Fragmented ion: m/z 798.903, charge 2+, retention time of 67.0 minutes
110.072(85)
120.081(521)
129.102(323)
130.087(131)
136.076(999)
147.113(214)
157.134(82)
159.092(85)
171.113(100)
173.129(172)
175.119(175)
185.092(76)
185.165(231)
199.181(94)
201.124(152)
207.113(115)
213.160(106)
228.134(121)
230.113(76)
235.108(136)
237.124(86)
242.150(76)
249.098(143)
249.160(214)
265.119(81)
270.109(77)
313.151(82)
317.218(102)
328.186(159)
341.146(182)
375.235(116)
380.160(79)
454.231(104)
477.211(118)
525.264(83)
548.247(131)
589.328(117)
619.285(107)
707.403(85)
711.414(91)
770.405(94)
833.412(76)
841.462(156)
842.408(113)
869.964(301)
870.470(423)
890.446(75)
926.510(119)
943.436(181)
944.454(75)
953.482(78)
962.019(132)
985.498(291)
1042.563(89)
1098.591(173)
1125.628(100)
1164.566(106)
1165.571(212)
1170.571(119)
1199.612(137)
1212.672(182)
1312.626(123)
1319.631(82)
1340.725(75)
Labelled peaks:
  147.113 y1
  317.218 y3
  707.403 y6
  870.470 y7
  985.498 y8
  1098.591 y9
  235.108 b2
  129.102 y1-H2O
  130.087 y1-NH3
  380.160 b3-H2O
  207.113 a2
  120.081 immonium F
  136.076 immonium Y
Call: FSYTLDYYNIAVK 0.99
Explained intensity: 37%
Bonds covered: 7 of 12
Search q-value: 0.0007

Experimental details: Sample from Maribacter sp. MAR_2009_72. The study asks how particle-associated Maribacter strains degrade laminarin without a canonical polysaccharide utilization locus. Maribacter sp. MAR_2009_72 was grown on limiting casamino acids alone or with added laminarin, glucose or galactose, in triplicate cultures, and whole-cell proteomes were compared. Peptides were produced with trypsin as the protease. Spectra from Q Exactive HF, fragmentation method HCD.